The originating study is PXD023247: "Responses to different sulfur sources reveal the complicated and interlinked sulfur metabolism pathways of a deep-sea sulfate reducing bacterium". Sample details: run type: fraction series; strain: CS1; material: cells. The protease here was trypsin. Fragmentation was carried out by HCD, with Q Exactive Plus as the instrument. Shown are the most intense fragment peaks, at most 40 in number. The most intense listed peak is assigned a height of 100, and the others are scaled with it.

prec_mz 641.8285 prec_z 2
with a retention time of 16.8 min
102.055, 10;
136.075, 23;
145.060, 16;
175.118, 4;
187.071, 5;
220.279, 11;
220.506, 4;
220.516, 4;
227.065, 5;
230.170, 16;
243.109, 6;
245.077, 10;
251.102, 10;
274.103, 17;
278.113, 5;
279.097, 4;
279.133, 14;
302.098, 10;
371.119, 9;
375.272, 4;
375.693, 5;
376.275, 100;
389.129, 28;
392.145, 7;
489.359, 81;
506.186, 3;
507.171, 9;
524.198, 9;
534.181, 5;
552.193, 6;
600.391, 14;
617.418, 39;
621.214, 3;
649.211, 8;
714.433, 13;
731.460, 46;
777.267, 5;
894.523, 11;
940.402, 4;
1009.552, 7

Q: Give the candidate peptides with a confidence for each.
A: SGEDYNQLK(tmt), 0.99

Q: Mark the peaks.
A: 376.28 y1; 489.36 y2; 617.42 y3; 731.46 y4; 894.52 y5; 1009.55 y6; 145.06 b2; 274.10 b3; 389.13 b4; 552.19 b5; 600.39 y3-NH3; 714.43 y4-NH3; 371.12 b4-H2O; 534.18 b5-H2O; 649.21 b6-NH3; 777.27 b7-NH3; 524.20 a5; 187.07 internal GE; 227.07 internal ED-H2O; 243.11 internal NQ; 245.08 internal ED; 251.10 internal DY-CO; 278.11 internal YN; 279.10 internal DY; 302.10 internal GED; 102.06 imm E; 136.08 imm Y; 230.17 tag ion

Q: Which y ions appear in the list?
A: y1, y2, y3, y4, y5 and y6.